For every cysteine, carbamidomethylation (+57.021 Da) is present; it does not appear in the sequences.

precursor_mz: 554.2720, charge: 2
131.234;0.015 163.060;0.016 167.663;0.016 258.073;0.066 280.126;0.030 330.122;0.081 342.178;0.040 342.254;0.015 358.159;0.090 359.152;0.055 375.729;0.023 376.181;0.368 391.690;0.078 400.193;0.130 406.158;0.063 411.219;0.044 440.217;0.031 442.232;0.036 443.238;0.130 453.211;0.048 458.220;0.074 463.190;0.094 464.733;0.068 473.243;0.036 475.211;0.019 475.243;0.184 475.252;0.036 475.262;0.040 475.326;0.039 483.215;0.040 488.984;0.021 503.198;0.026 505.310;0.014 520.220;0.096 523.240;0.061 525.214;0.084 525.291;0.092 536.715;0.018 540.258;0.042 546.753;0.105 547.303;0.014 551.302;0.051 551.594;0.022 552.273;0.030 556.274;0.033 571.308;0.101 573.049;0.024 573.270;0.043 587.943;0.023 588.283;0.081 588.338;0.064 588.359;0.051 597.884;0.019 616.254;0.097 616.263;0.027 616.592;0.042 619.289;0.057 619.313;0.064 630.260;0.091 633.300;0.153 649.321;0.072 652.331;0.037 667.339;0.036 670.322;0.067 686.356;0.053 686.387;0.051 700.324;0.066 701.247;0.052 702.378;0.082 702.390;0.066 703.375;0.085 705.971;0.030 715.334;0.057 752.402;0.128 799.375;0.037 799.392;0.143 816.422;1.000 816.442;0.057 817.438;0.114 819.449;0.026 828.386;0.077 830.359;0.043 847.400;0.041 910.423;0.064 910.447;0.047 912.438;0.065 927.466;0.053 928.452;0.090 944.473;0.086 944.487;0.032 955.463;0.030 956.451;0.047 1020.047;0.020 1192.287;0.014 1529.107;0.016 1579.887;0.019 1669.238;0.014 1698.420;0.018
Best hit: YQNNIVDNK, probability 99%
Error: -5.6 ppm | Share of listed intensity explained: 39% | Bond coverage: 7 of 8 | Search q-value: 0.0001 | Protein match: MobA-like NTP transferase domain-containing protein (NEF87_004220, A0ABY6HWM5) | Location: 58-66
Fragment matches:
342.178 → internal NNI
359.152 → y3-NH3+
376.181 → y3+
442.232 → internal NIVD
458.220 → y4-NH3+
475.252 → y4+
503.198 → b4-NH3+
520.220 → b4+
571.308 → y5-NH3+
588.338 → y5+
616.263 → b5-NH3+
633.300 → b5+
702.378 → y6+
715.334 → b6-NH3+
799.392 → y7-NH3+
816.422 → y7+
830.359 → b7-NH3+
847.400 → b7+
927.466 → y8-NH3+
944.473 → y8+

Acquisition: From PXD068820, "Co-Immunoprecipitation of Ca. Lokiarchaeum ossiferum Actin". Species sampled: Candidatus Lokiarchaeum ossiferum. The sample: material: formaldehyde-crosslinked cell lysate; treatment: anti-Lokiactin antibody pull-down; extract: immunoprecipitation, on-bead digest. The digestion used trypsin. The measurements were made on timsTOF HT.